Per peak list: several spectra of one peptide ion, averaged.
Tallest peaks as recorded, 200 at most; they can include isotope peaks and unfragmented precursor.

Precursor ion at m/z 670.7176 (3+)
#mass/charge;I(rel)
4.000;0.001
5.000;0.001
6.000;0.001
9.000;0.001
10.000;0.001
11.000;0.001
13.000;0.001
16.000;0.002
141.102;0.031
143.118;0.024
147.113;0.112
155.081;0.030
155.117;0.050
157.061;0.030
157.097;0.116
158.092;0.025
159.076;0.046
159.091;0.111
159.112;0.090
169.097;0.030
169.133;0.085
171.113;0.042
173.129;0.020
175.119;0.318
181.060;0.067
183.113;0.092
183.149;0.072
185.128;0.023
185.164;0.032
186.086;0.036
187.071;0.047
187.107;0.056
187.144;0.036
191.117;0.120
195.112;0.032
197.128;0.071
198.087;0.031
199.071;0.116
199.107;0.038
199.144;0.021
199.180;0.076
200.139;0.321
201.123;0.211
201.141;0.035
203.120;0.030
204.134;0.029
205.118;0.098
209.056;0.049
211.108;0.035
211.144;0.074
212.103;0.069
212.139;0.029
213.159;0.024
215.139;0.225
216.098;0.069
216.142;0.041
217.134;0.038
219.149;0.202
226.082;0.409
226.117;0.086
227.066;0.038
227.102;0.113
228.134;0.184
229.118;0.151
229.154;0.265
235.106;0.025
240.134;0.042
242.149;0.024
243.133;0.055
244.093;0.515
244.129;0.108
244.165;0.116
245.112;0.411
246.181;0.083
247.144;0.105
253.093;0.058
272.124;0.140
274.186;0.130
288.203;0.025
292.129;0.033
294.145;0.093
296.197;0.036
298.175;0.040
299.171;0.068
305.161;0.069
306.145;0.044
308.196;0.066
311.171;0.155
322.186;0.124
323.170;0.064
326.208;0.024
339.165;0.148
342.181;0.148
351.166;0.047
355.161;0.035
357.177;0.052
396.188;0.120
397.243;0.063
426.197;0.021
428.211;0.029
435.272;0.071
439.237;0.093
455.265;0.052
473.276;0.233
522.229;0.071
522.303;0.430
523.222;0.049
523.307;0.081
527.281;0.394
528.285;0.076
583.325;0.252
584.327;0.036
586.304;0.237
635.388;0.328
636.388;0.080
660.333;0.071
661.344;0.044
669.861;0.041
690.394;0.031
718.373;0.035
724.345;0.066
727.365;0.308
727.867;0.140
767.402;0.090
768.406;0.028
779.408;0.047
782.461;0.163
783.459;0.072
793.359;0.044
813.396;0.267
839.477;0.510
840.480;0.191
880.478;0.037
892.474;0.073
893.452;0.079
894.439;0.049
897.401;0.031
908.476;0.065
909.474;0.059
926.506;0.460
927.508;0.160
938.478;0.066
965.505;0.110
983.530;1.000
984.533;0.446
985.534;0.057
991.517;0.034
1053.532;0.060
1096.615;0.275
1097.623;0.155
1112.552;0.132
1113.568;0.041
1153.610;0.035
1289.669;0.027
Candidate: SLLKTKENLGSGFISLFR
Confidence in the match: 99%
Not ruled out: -
PTMs: none; Calculated mass: 2009.1310 Da; Explained intensity: 34%
Explained peaks: 983.530 = y9, 839.477 = y7, 926.506 = y8, 984.533 = y9 iso1, 522.303 = y4, 635.388 = y5, 175.119 = y1, 1096.615 = y10, 201.123 = b2, 840.480 = y7 iso1, 782.461 = y6, 927.508 = y8 iso1, 1097.623 = y10 iso1, 339.165 = int ENL-H2O, 322.186 = y2, 183.113 = b2-H2O, 523.307 = y4 iso1, 636.388 = y5 iso1, 783.459 = y6 iso1, 435.272 = y3, 305.161 = y2-NH3, 985.534 = y9 iso2, 357.177 = int ENL, 296.197 = b3-H2O, 292.129 = int SGF, 158.092 = y1-NH3, 173.129 = a2

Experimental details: Organism(s): Escherichia coli. Tandem mass spectra were obtained by HCD.